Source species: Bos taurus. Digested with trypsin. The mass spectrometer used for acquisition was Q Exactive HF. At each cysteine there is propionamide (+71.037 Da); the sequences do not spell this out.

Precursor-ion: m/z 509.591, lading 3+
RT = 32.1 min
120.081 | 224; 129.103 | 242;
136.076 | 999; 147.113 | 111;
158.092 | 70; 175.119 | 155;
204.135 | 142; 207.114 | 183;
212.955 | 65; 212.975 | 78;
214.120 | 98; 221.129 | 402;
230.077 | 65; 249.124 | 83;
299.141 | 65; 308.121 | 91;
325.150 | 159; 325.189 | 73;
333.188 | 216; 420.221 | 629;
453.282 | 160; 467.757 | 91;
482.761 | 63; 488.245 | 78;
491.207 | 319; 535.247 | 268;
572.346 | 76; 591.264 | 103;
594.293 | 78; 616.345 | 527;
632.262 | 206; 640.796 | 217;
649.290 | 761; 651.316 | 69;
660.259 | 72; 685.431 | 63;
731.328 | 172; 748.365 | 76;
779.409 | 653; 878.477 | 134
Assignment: KGPGLYYVNDSGTR
Chance of being right: 99%
Chemical formula: C67H103N19O22
Monoisotopic mass: 1525.7525 Da
Explained intensity: 67%
Backbone bonds with an ion: 9 of 13
Protein match: Proteasome subunit beta type-8 (A0A7T0IG86)
Taxon: Bos taurus
Neutral mass: 1525.751 Da
Residues whose order the peaks leave open: K1-G4, G12-T13
Identified fragments:
136.08  imm(Y)
649.29  y6
779.41  b7
420.22  y4
616.35  b6
535.25  y5
333.19  y3
632.26  y6-NH3
731.33  y7-NH3
453.28  b5
325.15  y6++
175.12  y1
878.48  b8
214.12  internal VN
488.25  b9-NH3++
594.29  y10++
748.37  y7
325.19  internal GPGL
158.09  y1-NH3
230.08  internal ND